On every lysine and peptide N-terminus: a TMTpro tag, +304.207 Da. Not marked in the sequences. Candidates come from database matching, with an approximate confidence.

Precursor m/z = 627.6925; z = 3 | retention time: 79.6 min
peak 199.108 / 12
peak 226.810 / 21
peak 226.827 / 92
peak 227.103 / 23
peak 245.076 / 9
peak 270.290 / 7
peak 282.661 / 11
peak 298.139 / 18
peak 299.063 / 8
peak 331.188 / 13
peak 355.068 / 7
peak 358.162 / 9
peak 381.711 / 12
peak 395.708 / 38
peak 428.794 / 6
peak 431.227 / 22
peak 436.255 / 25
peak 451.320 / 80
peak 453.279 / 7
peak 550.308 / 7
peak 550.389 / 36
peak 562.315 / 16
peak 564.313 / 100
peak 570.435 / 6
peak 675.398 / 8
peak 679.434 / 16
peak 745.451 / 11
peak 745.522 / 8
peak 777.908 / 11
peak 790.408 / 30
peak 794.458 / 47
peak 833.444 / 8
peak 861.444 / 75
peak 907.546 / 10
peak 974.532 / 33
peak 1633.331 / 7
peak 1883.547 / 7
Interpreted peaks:
ion	m/z
y1	451.320
y2	550.389
y3	679.434
y4	794.458
y5	907.546
b1	436.255
b2	564.313
b4	790.408
b5	861.444
b6	974.532
int PQ[Deamidated]-CO	199.108
int PQ[Deamidated]	227.103
int DE	245.076
int PQ[Deamidated]A	298.139
int IDE	358.162
Best hit: MQPQ[Deamidated]AIIDEVK, near certain, 99%
Chemical formula: C71[13C]14H143N15[15N]4O25S
Calculated monoisotopic mass: 1880.0574 Da
Bond coverage: 9 of 10
Species: Bdellovibrio bacteriovorus
Neutral mass: 1880.056 Da
Order not fixed by the main ion series: P3-Q4

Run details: Protease: trypsin. Acquired on Orbitrap Fusion Lumos.